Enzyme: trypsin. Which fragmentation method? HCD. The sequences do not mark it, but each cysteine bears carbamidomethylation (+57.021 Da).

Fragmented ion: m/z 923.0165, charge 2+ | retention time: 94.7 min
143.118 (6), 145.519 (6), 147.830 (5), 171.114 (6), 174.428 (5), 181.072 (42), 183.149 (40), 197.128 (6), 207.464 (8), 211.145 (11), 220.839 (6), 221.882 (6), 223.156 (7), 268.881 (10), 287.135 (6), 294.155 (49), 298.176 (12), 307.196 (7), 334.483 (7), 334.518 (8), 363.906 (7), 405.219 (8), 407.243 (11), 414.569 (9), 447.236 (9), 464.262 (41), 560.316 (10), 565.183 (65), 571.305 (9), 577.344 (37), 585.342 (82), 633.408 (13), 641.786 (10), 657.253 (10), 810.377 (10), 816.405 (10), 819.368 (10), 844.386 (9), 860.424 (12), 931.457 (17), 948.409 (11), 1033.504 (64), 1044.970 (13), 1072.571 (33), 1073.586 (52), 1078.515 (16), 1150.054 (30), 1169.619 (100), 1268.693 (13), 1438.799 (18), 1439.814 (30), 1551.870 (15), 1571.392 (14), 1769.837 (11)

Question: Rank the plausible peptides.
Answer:
- (+43.01)-HIIGLVPASISEPPPFK | 99%

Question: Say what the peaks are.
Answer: 585.342 [y5], 1072.571 [y10], 1169.619 [y11], 1268.693 [y12], 1438.799 [y14], 181.072 [b1], 294.155 [b2], 407.243 [b3], 464.262 [b4], 577.344 [b5], 1551.870 [b15], 143.118 [internal IG-CO], 171.114 [internal IG], 197.128 [internal VP], 1439.814 [y14 13C]

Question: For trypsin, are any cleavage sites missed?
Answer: No missed cleavages.